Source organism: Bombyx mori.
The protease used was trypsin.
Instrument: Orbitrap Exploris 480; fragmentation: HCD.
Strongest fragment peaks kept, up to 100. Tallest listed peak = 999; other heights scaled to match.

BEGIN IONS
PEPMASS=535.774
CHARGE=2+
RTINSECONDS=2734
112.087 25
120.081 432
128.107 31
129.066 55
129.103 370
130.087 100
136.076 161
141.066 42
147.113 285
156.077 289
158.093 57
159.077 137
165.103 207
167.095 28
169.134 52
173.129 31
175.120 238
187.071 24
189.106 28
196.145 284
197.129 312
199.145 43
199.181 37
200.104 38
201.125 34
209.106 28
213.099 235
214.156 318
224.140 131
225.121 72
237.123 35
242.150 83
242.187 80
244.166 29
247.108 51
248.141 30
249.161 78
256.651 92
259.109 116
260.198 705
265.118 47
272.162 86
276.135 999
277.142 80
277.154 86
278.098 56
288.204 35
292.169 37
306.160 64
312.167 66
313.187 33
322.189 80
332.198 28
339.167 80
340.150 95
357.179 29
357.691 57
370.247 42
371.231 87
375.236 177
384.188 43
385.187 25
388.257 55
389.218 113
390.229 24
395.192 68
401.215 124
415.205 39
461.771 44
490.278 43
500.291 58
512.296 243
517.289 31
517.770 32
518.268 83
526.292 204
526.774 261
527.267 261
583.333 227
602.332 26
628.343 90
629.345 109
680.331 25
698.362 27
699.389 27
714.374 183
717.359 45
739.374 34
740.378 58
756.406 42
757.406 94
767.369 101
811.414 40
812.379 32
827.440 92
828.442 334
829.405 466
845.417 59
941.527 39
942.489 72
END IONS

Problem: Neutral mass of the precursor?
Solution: Using (m/z − 1.00728) × 2, the mass is 1069.533 Da.

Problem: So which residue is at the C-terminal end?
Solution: Arginine, symbol R.

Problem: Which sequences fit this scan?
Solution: QLDMAHSLR, probability 99%

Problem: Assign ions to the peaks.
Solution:
imm. R-NH3	112.09
y1-NH3+	158.09
y1+	175.12
a2+	214.16
b2-H2O+	224.14
b2-NH3+	225.12
b2+	242.15
y4-NH3++	248.14
y4++	256.65
y2+	288.20
y5++	292.17
b3-H2O+	339.17
b3-NH3+	340.15
b3+	357.18
y6++	357.69
y3+	375.24
y7++	415.21
y4+	512.30
p-H2O++	526.77
p-NH3++	527.27
y5+	583.33
y6+	714.37
y7-NH3+	812.38
y7+	829.41
y8+	942.49

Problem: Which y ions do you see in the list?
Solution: y1, y2, y3, y4, y5, y6, y7 and y8.

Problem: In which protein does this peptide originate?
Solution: Phosphoribosylaminoimidazole carboxylase (732910, Q1HQ66), residues 406 to 414.

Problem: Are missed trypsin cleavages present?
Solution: No missed cleavages.